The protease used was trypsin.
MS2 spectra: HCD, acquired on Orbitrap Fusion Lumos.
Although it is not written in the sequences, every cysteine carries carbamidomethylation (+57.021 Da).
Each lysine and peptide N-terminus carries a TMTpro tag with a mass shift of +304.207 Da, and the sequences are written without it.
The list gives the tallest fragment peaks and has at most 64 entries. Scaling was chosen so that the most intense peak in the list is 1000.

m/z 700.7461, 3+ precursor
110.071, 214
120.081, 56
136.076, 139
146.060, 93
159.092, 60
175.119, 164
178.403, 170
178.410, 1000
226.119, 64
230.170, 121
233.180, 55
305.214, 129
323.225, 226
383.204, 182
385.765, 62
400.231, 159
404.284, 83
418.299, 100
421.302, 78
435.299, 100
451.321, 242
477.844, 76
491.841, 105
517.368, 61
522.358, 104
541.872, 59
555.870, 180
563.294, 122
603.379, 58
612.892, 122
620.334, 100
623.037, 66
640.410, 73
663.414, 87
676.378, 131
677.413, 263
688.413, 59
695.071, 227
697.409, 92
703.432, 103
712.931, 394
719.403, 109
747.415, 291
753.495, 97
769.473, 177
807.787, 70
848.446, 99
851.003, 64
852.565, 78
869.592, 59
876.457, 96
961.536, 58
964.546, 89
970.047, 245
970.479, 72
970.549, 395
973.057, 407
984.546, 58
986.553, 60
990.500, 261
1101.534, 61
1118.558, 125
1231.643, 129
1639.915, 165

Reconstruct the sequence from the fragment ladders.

From precursor m/z 700.7461 and charge 3+, the neutral mass comes to 2099.216 Da.

y ladder, read from the C-terminal end, beginning with water plus a proton (19.018):
y1 175.119: +156.101 = R
y3 400.231: +225.112 = a gap that could be P + Q
y4 563.294: +163.063 = Y
y5 676.378: +113.084 = L/I
y6 747.415: +71.037 = A
y7 876.457: +129.042 = E
y8 990.500: +114.043 = N
y9 1118.558: +128.058 = Q
y10 1231.643: +113.085 = L/I
y 1639.915: +408.272 = an open gap
Going from the last y ion to the whole peptide (MH+): 460.31 = R with the terminal +304.21

That gives R<gap 408.272>LQNEALY<gap 225.112>R; these steps do not settle the rest. Leu and Ile weigh the same, so both are written L.

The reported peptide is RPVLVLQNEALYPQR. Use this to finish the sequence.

PVLV weighs 408.274, for the gap of 408.272.
PQ weighs 225.111, for the gap of 225.112.
Whole peptide: calculated 2099.218 Da, measured 2099.216.

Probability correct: 0.99
Fragment ions: 175.12: y1 +R, 400.23: y3 +PQ, 563.29: y4 +Y, 676.38: y5 +L, 747.42: y6 +A, 876.46: y7 +E, 990.50: y8 +N, 1118.56: y9 +Q, 1231.64: y10 +L, 1639.92: y14, 385.77: b4²⁺, 869.59: b5 +V, 435.30: b5²⁺, 491.84: b6²⁺ +L, 555.87: b7²⁺ +Q, 612.89: b8²⁺ +N, 677.41: b9²⁺ +E, 712.93: b10²⁺ +A, 769.47: b11²⁺ +L, 851.00: b12²⁺ +Y, 383.20: y3-NH3, 1101.53: y9-NH3, 640.41: b3-NH3, 753.50: b4-NH3, 852.57: b5-NH3, 695.07: p-NH3³⁺, 226.12: int(PQ), 136.08: imm. Y, 305.21: cleaved tag